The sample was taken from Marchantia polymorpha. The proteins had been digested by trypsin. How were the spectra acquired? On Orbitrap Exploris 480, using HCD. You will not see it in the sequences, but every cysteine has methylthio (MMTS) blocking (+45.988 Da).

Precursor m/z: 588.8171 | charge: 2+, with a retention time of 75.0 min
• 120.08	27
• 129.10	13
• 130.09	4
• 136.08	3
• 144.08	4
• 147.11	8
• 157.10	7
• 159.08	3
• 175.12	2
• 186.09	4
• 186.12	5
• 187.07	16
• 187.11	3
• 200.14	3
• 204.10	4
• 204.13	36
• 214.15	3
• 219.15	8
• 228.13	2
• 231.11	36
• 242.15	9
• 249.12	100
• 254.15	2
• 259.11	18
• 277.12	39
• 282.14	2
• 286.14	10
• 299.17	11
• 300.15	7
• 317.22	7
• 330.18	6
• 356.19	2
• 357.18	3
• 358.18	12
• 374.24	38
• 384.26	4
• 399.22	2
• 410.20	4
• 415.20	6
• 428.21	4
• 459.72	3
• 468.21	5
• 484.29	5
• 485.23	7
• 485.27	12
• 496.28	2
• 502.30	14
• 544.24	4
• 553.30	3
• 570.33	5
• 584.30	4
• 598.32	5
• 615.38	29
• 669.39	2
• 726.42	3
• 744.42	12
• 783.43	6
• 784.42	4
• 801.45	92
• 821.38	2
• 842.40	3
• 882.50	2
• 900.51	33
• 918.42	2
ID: EFVGELQGIGK
Assignment confidence: 99%
Close rivals: none
Modified residues: none; Elemental formula: C53H85N13O17; Mass error: +0.9 ppm; Share of listed intensity explained: 83%; Bond coverage: 9 of 10; Source protein: Rhodanese domain-containing protein (Mp_5g05200, A0AAF6BF53); Location: 376-386; Species: Marchantia polymorpha; Measured neutral mass: 1175.620 Da; Order taken from the database: E1-F2
Matched peaks: a2 (249.12); y8 (801.45); b2 (277.12); y4 (374.24); y2 (204.13); y9 (900.51); y6 (615.38); imm(F) (120.08); b2-H2O (259.11); int. GE (187.07); y5 (502.30); y1-H2O (129.10); b3-H2O (358.18); y5-NH3 (485.27); y7 (744.42); int. LQG (299.17); int. VGE (286.14); int. LQ (242.15); y1 (147.11); int. GEL (300.15); y3 (317.22); int. VG (157.10); y8-H2O (783.43); b4-H2O (415.20); y2-H2O (186.12); b5-H2O (544.24); int. GELQ (428.21); y8-NH3 (784.42); y1-NH3 (130.09); y7-H2O (726.42); b8-H2O (842.40); int. LQ-CO (214.15); y2-NH3 (187.11); int. GE-CO (159.08); int. GIG (228.13); y9-H2O (882.50); int. VGEL (399.22); int. GEL-H2O (282.14); int. QGIG (356.19)